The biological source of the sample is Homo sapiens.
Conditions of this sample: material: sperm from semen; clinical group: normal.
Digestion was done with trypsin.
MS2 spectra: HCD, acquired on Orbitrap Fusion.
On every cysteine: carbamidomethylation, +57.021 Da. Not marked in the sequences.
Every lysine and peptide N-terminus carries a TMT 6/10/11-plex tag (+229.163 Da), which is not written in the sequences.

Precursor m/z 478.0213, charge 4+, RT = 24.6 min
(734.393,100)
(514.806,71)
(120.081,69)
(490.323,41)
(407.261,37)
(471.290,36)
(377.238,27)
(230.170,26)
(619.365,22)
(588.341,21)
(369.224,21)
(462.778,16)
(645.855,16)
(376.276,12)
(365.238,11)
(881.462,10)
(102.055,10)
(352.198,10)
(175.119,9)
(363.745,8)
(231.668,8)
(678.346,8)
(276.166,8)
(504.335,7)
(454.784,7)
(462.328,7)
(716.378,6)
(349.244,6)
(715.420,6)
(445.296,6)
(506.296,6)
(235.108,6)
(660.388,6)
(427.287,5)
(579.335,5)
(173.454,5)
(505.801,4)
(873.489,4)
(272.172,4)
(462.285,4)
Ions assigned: 175.119 -> y1, 272.172 -> y2, 369.224 -> y3, 363.745 -> y4 2+, 407.261 -> y5 2+, 471.290 -> y6 2+, 514.806 -> y7 2+, 588.341 -> y8 2+, 645.855 -> y9 2+, 377.238 -> b1, 490.323 -> b2, 619.365 -> b3, 734.393 -> b4, 881.462 -> b5, 352.198 -> y3-NH3, 462.285 -> y6-H2O 2+, 462.778 -> y6-NH3 2+, 505.801 -> y7-H2O 2+, 506.296 -> y7-NH3 2+, 579.335 -> y8-H2O 2+, 716.378 -> b4-H2O, 349.244 -> a1, 462.328 -> a2, 235.108 -> internal FS, 427.287 -> internal SK-H2O, 445.296 -> internal SK, 660.388 -> internal SQSK, 102.055 -> E immonium, 120.081 -> F immonium, 230.170 -> tag ion
Peptide candidates: {"FIEDFSQSKPPR": 0.99}
PTMs: only the fixed ones; Mass error: +2.6 ppm; Share of listed intensity explained: 89%; Bonds covered: 11 of 11; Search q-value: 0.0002; Organism: Homo sapiens; Measured neutral mass: 1908.056 Da; Residues the ladder does not order: none